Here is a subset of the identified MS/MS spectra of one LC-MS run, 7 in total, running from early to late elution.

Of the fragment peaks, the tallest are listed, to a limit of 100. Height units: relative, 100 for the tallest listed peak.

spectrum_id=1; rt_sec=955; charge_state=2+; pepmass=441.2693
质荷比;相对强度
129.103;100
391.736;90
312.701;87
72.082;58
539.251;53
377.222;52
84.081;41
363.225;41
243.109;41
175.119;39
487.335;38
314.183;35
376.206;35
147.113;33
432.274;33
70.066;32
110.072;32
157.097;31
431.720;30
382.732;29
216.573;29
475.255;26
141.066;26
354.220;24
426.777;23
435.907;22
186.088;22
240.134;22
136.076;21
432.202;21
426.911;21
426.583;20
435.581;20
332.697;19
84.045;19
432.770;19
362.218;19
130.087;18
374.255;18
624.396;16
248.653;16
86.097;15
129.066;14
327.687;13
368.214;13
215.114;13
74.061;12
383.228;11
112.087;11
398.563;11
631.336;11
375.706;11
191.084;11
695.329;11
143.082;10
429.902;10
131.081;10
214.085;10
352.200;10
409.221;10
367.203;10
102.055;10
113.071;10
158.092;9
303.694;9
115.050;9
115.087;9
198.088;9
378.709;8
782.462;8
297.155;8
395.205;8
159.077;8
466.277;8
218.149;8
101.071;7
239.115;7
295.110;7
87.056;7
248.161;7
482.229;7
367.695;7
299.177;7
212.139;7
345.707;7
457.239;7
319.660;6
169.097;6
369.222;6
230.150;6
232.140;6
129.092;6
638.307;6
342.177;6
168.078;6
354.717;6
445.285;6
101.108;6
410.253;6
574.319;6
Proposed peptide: VGTHIRAK
Match probability: 0.99
Identified fragments:
- 129.10: a2
- 391.74: y7(2+)
- 312.70: y5(2+)
- 72.08: immonium V
- 84.08: immonium K-NH3
- 363.23: y6(2+)
- 487.34: y4
- 147.11: y1
- 110.07: immonium H
- 157.10: b2
- 382.73: y7-H2O(2+)
- 354.22: y6-H2O(2+)
- 240.13: b3-H2O
- 332.70: b6(2+)
- 130.09: y1-NH3
- 374.26: y3
- 624.40: y5
- 86.10: immonium L/I
- 368.21: b7(2+)
- 74.06: immonium T
- 383.23: y7-NH3(2+)
- 112.09: immonium R-NH3
- 352.20: internal-THI
- 409.22: internal-GTHI
- 782.46: y7
- 395.21: b4
- 218.15: y2
- 230.15: a3
- 354.72: y6-NH3(2+)
- 101.11: immonium K
Probably mixed in: GGAGVGSM[Oxidation]TK, charge 2, m/z 440.71; its peaks: b2 115.05, b3 186.09, b4 243.11, y2 248.16, b5 342.18, y4 482.23, y5 539.25

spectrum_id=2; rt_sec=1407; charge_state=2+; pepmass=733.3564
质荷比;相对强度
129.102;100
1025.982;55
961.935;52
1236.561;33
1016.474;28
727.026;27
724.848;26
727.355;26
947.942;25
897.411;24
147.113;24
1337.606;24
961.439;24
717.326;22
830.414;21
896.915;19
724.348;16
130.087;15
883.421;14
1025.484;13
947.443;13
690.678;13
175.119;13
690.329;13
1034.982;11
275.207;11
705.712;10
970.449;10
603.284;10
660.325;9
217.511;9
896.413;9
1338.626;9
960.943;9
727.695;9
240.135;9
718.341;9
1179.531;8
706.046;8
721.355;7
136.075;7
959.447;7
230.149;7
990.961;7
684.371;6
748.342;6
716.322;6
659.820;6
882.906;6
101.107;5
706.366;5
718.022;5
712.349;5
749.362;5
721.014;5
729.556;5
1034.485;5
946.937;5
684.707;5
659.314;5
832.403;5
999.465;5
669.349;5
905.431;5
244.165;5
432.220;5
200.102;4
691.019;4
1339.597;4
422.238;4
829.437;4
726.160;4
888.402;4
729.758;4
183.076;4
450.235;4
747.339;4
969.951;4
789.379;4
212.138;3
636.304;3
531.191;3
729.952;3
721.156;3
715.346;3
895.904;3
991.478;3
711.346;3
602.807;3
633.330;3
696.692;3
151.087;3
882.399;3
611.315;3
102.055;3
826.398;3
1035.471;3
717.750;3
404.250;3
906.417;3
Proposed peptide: KTGYGEINGNAGER
Match probability: 0.99
Identified fragments:
- 1236.56: y12
- 1016.47: y10
- 724.85: p-NH3(2+)
- 1337.61: y13
- 717.33: y7
- 830.41: y8
- 724.35: p-H2O(2+)
- 175.12: y1
- 603.28: y6
- 1179.53: y11
- 136.08: immonium Y
- 959.45: y9
- 230.15: b2
- 101.11: a1
- 1034.49: b10
- 999.47: y10-NH3
- 432.22: y4
- 422.24: a4
- 450.24: b4
- 212.14: b2-H2O
- 636.30: b6
- 102.06: immonium E

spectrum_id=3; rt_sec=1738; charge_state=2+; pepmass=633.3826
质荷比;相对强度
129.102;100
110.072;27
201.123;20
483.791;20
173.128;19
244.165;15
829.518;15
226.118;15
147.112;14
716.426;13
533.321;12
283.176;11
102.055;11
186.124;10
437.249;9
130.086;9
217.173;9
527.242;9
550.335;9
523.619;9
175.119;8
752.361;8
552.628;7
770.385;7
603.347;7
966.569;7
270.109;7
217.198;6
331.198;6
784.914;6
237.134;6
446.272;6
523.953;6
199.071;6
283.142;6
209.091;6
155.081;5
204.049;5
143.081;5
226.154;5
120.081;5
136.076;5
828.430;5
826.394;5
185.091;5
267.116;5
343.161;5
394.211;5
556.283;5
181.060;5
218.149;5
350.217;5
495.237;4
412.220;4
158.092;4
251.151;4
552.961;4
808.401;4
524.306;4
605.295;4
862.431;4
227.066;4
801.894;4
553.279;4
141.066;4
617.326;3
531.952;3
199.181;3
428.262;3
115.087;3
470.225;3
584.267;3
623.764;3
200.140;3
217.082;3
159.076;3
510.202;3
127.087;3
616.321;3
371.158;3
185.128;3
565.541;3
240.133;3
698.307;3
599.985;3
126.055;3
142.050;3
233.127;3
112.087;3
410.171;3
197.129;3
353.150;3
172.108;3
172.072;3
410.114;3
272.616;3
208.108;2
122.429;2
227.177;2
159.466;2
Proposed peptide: TVVHLLSGKSPK
Match probability: 0.99
Identified fragments:
- 129.10: y1-H2O
- 110.07: immonium H
- 201.12: b2
- 483.79: y9(2+)
- 173.13: a2
- 244.17: y2
- 829.52: y8
- 147.11: y1
- 716.43: y7
- 533.32: y10(2+)
- 437.25: b4
- 130.09: y1-NH3
- 550.34: b5
- 603.35: y6
- 966.57: y9
- 331.20: y3
- 226.15: y2-H2O
- 350.22: internal-VHL

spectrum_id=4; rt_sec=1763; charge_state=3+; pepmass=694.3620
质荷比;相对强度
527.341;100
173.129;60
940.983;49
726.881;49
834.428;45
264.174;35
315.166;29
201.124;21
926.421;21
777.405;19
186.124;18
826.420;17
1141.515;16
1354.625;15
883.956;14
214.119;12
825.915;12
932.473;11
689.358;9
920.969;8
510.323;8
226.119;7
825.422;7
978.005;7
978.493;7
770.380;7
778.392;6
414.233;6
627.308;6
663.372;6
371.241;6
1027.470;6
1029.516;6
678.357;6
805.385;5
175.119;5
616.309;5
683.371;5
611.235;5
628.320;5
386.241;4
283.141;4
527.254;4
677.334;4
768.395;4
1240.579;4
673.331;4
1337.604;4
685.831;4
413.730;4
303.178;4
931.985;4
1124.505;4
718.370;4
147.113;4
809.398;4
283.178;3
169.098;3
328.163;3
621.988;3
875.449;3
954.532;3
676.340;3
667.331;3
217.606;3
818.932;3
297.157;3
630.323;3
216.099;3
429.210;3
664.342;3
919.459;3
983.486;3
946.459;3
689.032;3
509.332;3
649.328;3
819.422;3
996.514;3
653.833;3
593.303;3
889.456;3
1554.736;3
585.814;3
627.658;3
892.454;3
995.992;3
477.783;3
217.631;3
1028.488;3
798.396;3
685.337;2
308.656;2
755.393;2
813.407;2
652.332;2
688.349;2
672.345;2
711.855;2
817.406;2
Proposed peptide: TVNVNTPGQSEKPSDPRVR
Match probability: 0.99
Identified fragments:
- 527.34: y4
- 173.13: a2
- 940.98: y17(2+)
- 726.88: y13(2+)
- 834.43: y15(2+)
- 264.17: y4(2+)
- 315.17: b3
- 201.12: b2
- 777.41: y14(2+)
- 186.12: internal-VN-CO
- 826.42: y15-NH3(2+)+i
- 883.96: y16(2+)
- 214.12: internal-VN
- 825.92: y15-NH3(2+)
- 932.47: y17-NH3(2+)
- 825.42: y15-H2O(2+)
- 414.23: b4
- 627.31: internal-PGQSEK
- 678.36: y12(2+)
- 175.12: y1
- 628.32: b12(2+)
- 386.24: a4
- 283.14: internal-PGQ
- 768.40: y14-H2O(2+)
- 413.73: y7(2+)
- 931.99: y17-H2O(2+)
- 718.37: y13-NH3(2+)
- 328.16: internal-NVN
- 875.45: y16-NH3(2+)
- 297.16: b3-H2O
- 216.10: internal-NT
- 429.21: internal-NVNT
- 509.33: y4-H2O
- 1554.74: b15
- 585.81: y10(2+)
- 627.66: y17(3+)
- 477.78: y8(2+)
- 711.86: b14-NH3(2+)

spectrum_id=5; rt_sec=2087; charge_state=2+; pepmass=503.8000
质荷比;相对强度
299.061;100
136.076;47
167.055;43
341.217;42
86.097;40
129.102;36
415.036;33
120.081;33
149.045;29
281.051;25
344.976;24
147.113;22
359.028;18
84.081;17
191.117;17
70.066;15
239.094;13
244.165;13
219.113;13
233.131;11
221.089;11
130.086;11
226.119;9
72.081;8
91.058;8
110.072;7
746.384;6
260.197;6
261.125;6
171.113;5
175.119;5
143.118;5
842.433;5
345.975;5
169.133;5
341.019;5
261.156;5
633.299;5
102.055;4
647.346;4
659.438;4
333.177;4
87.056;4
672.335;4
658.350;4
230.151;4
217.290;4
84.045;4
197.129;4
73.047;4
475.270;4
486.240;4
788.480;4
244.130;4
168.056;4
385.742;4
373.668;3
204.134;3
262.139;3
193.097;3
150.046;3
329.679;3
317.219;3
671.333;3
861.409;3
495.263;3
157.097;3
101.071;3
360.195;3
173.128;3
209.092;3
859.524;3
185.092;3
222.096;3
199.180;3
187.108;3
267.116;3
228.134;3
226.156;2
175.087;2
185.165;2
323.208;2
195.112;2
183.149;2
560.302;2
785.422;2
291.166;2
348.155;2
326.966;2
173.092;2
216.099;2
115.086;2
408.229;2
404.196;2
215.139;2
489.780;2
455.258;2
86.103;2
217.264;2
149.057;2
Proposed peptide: FAEGITKIK
Match probability: 0.99
Identified fragments:
- 86.10: immonium L/I
- 129.10: y1-H2O
- 120.08: immonium F
- 147.11: y1
- 84.08: immonium K-NH3
- 191.12: a2
- 219.11: b2
- 130.09: y1-NH3
- 260.20: y2
- 102.06: immonium E
- 659.44: y6
- 84.05: immonium E-H2O
- 788.48: y7
- 385.74: y7-H2O(2+)
- 859.52: y8
- 348.16: b3

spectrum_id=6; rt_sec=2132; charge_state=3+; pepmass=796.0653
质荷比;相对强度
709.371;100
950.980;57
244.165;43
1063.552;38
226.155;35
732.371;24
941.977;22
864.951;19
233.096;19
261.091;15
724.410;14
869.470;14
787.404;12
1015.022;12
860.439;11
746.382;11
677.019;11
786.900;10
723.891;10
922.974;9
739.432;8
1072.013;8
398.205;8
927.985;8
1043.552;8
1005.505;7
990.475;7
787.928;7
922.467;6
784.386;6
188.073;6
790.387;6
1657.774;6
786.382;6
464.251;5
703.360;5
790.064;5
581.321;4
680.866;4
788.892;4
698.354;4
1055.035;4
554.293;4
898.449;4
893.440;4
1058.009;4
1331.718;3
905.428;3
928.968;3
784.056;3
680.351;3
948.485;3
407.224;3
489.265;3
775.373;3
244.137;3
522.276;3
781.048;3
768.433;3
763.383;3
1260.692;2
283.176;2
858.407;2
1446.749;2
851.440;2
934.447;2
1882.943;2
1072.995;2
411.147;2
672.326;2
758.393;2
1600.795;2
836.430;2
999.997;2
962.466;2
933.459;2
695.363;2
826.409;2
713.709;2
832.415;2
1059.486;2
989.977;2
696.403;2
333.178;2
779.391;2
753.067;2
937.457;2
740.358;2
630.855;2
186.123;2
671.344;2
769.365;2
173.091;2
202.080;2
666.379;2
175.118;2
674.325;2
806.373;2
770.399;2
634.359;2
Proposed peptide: MEPKGDGVGSTRQPPSQGLGYPK
Match probability: 0.99
Identified fragments:
- 709.37: y21(3+)
- 950.98: y19(2+)
- 244.17: y2
- 1063.55: y21(2+)
- 226.16: y2-H2O
- 941.98: y19-H2O(2+)
- 864.95: y17(2+)
- 233.10: a2
- 261.09: b2
- 787.40: y15(2+)+i
- 1015.02: y20(2+)
- 677.02: y20(3+)
- 786.90: y15(2+)
- 922.97: y18(2+)+i
- 1072.01: b21(2+)
- 398.21: internal-PKGD
- 1043.55: y10
- 990.48: b20(2+)
- 922.47: y18(2+)
- 790.39: p-NH3(3+)
- 464.25: y4
- 790.06: p-H2O(3+)
- 1055.04: y21-NH3(2+)
- 554.29: internal-PKGDGV
- 905.43: b18(2+)
- 407.22: y3
- 522.28: y10(2+)
- 283.18: internal-PKG
- 1882.94: y19-H2O
- 672.33: b13(2+)
- 758.39: y14(2+)
- 836.43: y16(2+)
- 832.42: y8-NH3
- 1059.49: b11
- 186.12: internal-KG
- 769.37: b15(2+)
- 634.36: y6

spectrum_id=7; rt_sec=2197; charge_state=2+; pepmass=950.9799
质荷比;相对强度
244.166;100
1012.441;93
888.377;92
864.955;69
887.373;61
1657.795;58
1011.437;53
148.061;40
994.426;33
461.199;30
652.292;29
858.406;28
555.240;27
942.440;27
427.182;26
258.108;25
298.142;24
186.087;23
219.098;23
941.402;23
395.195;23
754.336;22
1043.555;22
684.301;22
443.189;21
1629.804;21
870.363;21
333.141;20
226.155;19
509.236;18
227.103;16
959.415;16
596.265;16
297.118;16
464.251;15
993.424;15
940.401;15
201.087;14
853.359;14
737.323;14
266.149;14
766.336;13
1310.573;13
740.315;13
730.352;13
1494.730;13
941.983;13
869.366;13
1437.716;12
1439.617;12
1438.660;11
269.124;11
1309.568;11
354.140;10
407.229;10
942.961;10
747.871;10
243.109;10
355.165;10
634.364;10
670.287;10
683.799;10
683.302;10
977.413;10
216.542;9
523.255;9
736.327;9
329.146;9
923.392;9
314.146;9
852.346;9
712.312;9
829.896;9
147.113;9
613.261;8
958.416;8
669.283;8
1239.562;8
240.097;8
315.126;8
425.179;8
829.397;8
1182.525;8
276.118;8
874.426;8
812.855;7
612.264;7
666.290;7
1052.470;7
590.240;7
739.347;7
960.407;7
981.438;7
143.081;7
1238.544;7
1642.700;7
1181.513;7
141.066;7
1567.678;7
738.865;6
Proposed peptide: GDGVGSTRQPPSQGLGYPK
Match probability: 0.99
Identified fragments:
- 244.17: y2
- 864.96: y17(2+)
- 1657.80: b17
- 858.41: b9
- 1043.56: y10
- 1629.80: a17
- 226.16: y2-H2O
- 464.25: y4
- 730.35: b8
- 1494.73: b16
- 941.98: p-H2O(2+)
- 1437.72: b15
- 407.23: y3
- 747.87: b16(2+)
- 329.15: b4
- 829.90: b17(2+)+i
- 147.11: y1
- 829.40: b17(2+)
- 738.87: b16-H2O(2+)
Probably mixed in: AADPPAENSSAPEAEQGGAE, charge 2, m/z 949.41; its peaks: b2 143.08, y1 148.06, y2 219.10, b3 258.11, y3 276.12, y4 333.14, y5 461.20, b6 523.26, y6 590.24, b7 652.29, b8 766.34, y9 887.37, b10 940.40, y10 958.42, b11 1011.44

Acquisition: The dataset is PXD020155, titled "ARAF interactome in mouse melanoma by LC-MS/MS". In terms of species, the sample is from Mus musculus. The study asks which proteins bind ARAF in NRAS-mutated mouse melanoma cells. Endogenous ARAF was immunoprecipitated from ARAF-only cells (BRAF and CRAF double knockout, 5 replicates) and from control cells with shRNA knockdown of ARAF (4 replicates). The immune complexes were compared by label-free quantitative LC-MS/MS. Digested with trypsin. MS/MS on Q Exactive HF-X, fragmentation by HCD.